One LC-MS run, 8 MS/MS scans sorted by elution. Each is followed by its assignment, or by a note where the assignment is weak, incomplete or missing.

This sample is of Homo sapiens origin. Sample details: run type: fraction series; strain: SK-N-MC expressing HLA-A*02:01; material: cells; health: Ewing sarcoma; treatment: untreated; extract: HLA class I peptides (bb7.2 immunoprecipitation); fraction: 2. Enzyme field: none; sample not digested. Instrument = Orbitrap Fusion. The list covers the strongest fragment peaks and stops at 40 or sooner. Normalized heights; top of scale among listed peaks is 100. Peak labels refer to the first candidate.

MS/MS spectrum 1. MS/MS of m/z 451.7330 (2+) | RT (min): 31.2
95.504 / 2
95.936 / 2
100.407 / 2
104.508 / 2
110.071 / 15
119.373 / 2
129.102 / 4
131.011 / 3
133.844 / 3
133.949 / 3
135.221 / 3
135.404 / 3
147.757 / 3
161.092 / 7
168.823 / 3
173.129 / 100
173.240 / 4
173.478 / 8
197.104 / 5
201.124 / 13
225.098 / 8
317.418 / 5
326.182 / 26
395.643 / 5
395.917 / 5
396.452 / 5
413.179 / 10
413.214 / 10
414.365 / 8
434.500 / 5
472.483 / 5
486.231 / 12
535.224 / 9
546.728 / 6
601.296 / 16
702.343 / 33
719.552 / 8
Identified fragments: 110.071: H immonium, 173.129: a2, 197.104: internal SH-CO, 201.124: b2, 225.098: internal SH, 326.182: y3, 413.179: internal STSH, 413.214: y4, 601.296: y6, 702.343: y7
ID: SLTSTSHGL
Match confidence: 0.99
Mods: none; Observed mass: 901.451 Da; Residues whose order the peaks leave open: S1-L2, S4-T5, H7-L9

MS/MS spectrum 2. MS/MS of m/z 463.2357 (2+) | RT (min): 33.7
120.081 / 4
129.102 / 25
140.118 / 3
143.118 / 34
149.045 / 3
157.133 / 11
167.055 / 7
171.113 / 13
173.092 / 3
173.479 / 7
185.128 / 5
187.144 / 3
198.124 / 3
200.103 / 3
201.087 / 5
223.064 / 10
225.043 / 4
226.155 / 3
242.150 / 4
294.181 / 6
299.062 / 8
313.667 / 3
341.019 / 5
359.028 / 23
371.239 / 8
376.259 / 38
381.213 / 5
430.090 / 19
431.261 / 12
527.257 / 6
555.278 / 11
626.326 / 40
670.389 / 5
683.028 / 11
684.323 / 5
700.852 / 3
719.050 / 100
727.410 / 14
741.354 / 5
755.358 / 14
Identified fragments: 120.081: F immonium, 143.118: a2, 171.113: b2, 242.150: b3, 294.181: y2, 381.213: y3, 555.278: y5, 684.323: y6, 755.358: y7
ID: GLAESSSKF
Match confidence: 0.99
Mods: none; Observed mass: 924.457 Da; Residues whose order the peaks leave open: G1-L2, K8-F9

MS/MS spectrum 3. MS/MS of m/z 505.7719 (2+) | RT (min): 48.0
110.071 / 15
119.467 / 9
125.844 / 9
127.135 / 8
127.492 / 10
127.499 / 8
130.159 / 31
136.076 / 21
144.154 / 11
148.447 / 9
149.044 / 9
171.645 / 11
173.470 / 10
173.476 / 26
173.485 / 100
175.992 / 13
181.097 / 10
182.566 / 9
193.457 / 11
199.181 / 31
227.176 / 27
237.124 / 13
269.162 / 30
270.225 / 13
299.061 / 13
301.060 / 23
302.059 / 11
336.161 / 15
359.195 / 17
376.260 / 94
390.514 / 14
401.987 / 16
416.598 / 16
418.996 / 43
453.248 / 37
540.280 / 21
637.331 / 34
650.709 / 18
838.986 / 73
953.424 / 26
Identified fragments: 110.071: H immonium, 199.181: a2, 227.176: b2, 269.162: y2, 453.248: y4, 540.280: y5, 637.331: y6
ID: LLM(+15.99)PSPSHL
Match confidence: 0.99
Mods: oxidation on M3; Observed mass: 1009.529 Da; Residues whose order the peaks leave open: P6-S7, H8-L9

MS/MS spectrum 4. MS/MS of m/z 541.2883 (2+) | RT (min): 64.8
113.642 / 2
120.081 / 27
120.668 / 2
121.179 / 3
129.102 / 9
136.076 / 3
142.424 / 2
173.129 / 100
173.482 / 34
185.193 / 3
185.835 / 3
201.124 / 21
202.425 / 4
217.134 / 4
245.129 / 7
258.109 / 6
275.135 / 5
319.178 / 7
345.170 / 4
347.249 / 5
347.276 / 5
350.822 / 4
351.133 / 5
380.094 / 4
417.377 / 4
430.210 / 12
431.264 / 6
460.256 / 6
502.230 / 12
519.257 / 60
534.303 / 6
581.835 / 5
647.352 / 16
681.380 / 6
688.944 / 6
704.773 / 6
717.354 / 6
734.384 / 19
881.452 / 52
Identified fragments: 120.081: F immonium, 173.129: a2, 201.124: b2, 217.134: internal PF-CO, 245.129: internal PF, 258.109: y3-NH3, 275.135: y3, 430.210: internal PFGQ, 460.256: internal FSKP, 502.230: y5-NH3, 519.257: y5, 647.352: y6, 717.354: y7-NH3, 734.384: y7, 881.452: y8
ID: SLFSKPFGQA
Match confidence: 0.99
Mods: none; Observed mass: 1080.562 Da; Residues whose order the peaks leave open: S1-L2, P6-F7, G8-A10

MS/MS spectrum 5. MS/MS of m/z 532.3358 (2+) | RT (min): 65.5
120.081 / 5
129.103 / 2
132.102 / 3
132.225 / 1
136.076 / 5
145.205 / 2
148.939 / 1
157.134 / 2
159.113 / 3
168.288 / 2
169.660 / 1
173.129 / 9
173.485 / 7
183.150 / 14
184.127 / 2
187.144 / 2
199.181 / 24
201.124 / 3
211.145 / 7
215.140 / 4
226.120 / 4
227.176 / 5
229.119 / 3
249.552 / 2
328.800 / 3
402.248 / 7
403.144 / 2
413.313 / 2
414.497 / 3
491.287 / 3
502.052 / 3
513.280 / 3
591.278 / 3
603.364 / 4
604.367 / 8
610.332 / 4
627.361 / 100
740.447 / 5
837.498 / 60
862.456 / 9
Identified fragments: 132.102: y1, 183.150: internal LP-CO, 199.181: a2, 211.145: internal LP, 227.176: b2, 513.280: y6-NH3, 610.332: y7-NH3, 627.361: y7, 740.447: y8, 837.498: y9
ID: LLPLPRGAGGL
Match confidence: 0.90
Mods: none; Observed mass: 1062.657 Da; Residues whose order the peaks leave open: P5-G10

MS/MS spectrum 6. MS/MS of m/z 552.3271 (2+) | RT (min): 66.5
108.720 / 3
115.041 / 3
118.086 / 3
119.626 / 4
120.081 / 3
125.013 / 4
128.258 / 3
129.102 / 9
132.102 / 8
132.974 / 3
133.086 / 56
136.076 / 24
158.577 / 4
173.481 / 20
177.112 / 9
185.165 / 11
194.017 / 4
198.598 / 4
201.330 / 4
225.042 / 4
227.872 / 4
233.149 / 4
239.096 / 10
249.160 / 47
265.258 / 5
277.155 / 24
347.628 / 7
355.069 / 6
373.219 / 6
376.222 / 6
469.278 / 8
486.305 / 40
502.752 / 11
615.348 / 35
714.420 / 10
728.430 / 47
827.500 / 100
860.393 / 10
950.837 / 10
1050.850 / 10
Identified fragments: 132.102: y1, 136.076: Y immonium, 249.160: a2, 277.155: b2, 376.222: b3, 469.278: y4-NH3, 486.305: y4, 615.348: y5, 728.430: y6, 827.500: y7
ID: YIVIEPTRI
Match confidence: 0.99
Mods: none; Observed mass: 1102.640 Da; Residues whose order the peaks leave open: Y1-I2, P6-R8

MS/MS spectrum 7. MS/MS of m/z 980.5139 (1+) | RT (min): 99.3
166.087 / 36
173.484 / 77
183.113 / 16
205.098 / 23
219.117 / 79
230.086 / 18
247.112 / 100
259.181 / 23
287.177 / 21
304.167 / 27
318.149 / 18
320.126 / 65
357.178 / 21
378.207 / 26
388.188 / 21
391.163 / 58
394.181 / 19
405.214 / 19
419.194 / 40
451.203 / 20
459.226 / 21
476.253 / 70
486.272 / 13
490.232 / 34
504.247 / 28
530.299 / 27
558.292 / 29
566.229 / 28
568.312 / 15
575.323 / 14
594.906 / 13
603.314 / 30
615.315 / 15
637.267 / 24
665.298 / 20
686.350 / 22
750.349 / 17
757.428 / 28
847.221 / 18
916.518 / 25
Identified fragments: 357.178: b4, 378.207: y3, 476.253: a5, 504.247: b5, 575.323: a6, 603.314: b6, 686.350: b7-CH4SO, 750.349: b7, 916.518: precursor-CH4SO
ID: ALDGFVM(+15.99)VL
Match confidence: 0.90
Mods: oxidation on M7; Observed mass: 979.507 Da; Residues whose order the peaks leave open: A1-G4, V8-L9

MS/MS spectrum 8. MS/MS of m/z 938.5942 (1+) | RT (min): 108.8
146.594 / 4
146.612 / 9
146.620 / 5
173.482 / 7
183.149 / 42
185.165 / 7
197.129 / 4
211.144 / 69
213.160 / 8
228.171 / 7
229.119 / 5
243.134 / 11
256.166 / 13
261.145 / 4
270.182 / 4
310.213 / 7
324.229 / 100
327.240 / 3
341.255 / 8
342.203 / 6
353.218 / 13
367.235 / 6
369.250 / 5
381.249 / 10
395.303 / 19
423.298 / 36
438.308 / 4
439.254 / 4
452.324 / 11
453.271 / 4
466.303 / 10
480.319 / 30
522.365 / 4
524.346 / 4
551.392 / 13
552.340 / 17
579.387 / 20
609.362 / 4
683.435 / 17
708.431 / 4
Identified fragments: 228.171: a3, 243.134: y2-H2O, 256.166: b3, 261.145: y2, 342.203: y3-H2O, 353.218: b4, 438.308: a5, 466.303: b5, 551.392: a6, 579.387: b6, 683.435: y6
ID: GVVPILVEL
Match confidence: 0.80
Could also be: LAAPLLLDI - 0.10
Another sequence also explains some of the peaks.
Observed mass: 937.587 Da